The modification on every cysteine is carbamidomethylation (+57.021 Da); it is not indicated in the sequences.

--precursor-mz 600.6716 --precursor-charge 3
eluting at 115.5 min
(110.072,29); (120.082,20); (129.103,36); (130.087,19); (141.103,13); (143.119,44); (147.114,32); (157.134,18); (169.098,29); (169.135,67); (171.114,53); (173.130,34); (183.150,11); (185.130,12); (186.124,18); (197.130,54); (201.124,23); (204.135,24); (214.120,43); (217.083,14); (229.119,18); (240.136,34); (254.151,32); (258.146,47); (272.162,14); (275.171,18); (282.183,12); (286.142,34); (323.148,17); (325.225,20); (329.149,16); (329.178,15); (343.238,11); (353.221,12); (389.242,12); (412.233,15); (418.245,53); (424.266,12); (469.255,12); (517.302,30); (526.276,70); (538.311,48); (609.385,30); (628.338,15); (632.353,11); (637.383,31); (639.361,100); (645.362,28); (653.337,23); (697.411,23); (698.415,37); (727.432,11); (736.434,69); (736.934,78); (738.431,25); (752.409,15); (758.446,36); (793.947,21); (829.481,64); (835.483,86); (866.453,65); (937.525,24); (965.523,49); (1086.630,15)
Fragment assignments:
y7 639.361
y9 835.483
y15++ isotope 736.934
y6 526.276
y15++ 736.434
internal VP-CO 169.135
b8 866.453
internal VP 197.130
y9++ 418.245
internal IG 171.114
b9 965.523
internal PARVN 538.311
y3-NH3 258.146
internal IG-CO 143.119
b2 214.120
y1-H2O 129.103
y1 147.114
internal PARVNV 637.383
internal PA 169.098
imm. H 110.072
y8 738.431
a9 937.525
y2 204.135
b6 653.337
internal LD-CO 201.124
y16++ 793.947
y1-NH3 130.087
a2 186.124
internal LD 229.119
y3 275.171
internal GGHA 323.148
b3 329.149
y4 412.233
b7 752.409
internal PA-CO 141.103
internal PARV 424.266
y5 469.255
Sequence: (carb)-GLDPARVNVPVIGGHAGK (confidence 99%)
Modified residues: carbamylation on the N-terminus
Mass error: +7.1 ppm
Explained intensity: 70%
Species: Homo sapiens

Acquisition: Species: Homo sapiens. Recorded for this sample: method: Q Exactive, LC-MS/MS. Proteins were proteolysed with trypsin. Precursors were fragmented using HCD.